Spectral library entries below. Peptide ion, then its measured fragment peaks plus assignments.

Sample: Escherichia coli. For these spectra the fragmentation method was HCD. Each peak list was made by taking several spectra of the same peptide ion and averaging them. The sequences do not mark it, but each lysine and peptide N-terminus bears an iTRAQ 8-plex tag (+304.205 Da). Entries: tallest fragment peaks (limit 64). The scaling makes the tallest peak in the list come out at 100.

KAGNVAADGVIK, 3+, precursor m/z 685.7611
906.555 = 18 = y6
876.034 = 29
835.514 = 19 = y5
746.438 = 23 = b10++
720.490 = 27 = y4
696.905 = 46 = b9++
668.396 = 45 = b8++
610.881 = 22 = b7++
575.362 = 56 = b6++
564.401 = 38 = y2
539.844 = 56 = b5++
525.847 = 47
490.309 = 95 = b4++
489.807 = 12
451.316 = 70 = y1
429.089 = 6
404.775 = 16 = b2++
369.258 = 33 = b1++
361.027 = 15
359.029 = 31
356.071 = 11
355.070 = 10
323.221 = 21
305.210 = 31 = tag ion
239.096 = 16
233.132 = 6
225.044 = 12
223.201 = 26
221.195 = 21
219.194 = 81
205.191 = 33
203.184 = 27
201.184 = 100
188.111 = 8
175.120 = 14
167.056 = 16
166.102 = 54
165.118 = 17
163.111 = 18
163.098 = 36
161.111 = 14
160.088 = 12
159.104 = 10
158.081 = 10
157.098 = 13
149.117 = 19
147.109 = 28
145.110 = 19
145.100 = 28
143.100 = 28
141.103 = 17
141.093 = 13
139.087 = 15
129.103 = 9
110.072 = 17
Confidence: almost certain